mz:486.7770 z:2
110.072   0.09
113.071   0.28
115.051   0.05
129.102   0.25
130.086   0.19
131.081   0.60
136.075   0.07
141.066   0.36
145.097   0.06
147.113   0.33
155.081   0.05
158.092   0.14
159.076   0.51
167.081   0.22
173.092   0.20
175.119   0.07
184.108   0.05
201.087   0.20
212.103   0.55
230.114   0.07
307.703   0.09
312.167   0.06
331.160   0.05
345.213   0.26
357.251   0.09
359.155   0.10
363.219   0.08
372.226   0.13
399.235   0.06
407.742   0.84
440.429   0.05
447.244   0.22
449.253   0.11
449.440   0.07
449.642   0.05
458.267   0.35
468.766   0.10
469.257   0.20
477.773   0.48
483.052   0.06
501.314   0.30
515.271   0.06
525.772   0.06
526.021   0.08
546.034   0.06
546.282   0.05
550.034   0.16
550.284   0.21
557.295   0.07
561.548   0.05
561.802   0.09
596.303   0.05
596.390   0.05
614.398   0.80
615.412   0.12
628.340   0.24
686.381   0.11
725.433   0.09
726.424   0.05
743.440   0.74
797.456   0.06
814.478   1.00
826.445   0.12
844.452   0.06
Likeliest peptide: GTAELRPTK (firm, 99%)
Elemental formula: C41H73N13O14
Calculated monoisotopic mass: 971.5400 Da
Explained intensity: 74%
Observed mass: 971.539 Da
Order not shown by the fragments: P7-T8
Labelled peaks: y1-H2O (129.10) | y1-NH3 (130.09) | a2 (131.08) | b2-H2O (141.07) | internal TA-CO (145.10) | y1 (147.11) | internal TA-H2O (155.08) | b2 (159.08) | internal TA (173.09) | internal AE (201.09) | b3-H2O (212.10) | b3 (230.11) | y5++ (307.70) | a4 (331.16) | y3 (345.21) | b4 (359.16) | y6-H2O++ (363.22) | y6++ (372.23) | internal ELR (399.24) | y7++ (407.74) | y8++ (458.27) | parent-H2O++ (477.77) | y4 (501.31) | y5-H2O (596.39) | y5 (614.40) | b6 (628.34) | y6-H2O (725.43) | y6 (743.44) | y7-NH3 (797.46) | y7 (814.48) | b8 (826.45)

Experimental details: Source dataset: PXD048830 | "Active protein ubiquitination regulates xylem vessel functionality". The specimen is from Arabidopsis thaliana. Arabidopsis seedlings carrying inducible VND7-VP16-GR, vector control, and seiv6 or seiv9 suppressor mutants were treated with dexamethasone or DMSO for 6 h. Ubiquitinated peptides were enriched and profiled to see how VND7 induction changes ubiquitination and how seiv mutations disturb it. Sample conditions: material: seedling; treatment: dexamethasone (DEX); dose: 10 uM; time: 6 h; medium: Murashige and Skoog medium; extract: ubiquitin remnant (K-ε-GG) peptide immunoprecipitation. Peptides were generated by digestion with trypsin. Which instrument and fragmentation? Q Exactive Plus and HCD.